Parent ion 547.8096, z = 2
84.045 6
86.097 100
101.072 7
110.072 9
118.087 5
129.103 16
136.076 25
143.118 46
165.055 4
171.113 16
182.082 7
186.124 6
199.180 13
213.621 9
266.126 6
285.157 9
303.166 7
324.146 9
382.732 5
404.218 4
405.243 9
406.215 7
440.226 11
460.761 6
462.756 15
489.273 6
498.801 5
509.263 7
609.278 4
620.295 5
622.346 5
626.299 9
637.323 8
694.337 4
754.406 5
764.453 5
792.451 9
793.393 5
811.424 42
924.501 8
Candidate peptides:
  GLIGKWHQGV [99%]
Modifications: none
Elemental formula: C51H79N15O12
Theoretical neutral mass: 1093.6033 Da
Matched intensity: 74%
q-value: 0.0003
Protein: Arylsulfatase D (ARSD, P51689)
Organism: Homo sapiens
Neutral mass: 1093.605 Da
Residues the ladder does not order: G1-L2
Fragment annotation: immonium L/I = 86.10, a2+ = 143.12, y7+ = 811.42, b2+ = 171.11, y8++ = 462.76, y4+ = 440.23, b7+ = 792.45, internal WH = 324.15, y5+ = 626.30, y3-H2O+ = 285.16, immonium H = 110.07, y8+ = 924.50, internal GKWH = 509.26, y7++ = 406.22, immonium Q = 101.07, y3+ = 303.17, internal HQ = 266.13, internal GK = 186.12, b8++ = 460.76, b9++ = 489.27, immonium Q-NH3 = 84.05, y6+ = 754.41, y1+ = 118.09, a7+ = 764.45, y5-NH3+ = 609.28

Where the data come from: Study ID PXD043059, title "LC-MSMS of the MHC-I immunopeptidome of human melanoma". Origin (species): Homo sapiens. Sample details: extract: MHC class I immunoprecipitated peptides. No protease was used to prepare these peptides. Spectra were acquired on orbitrap.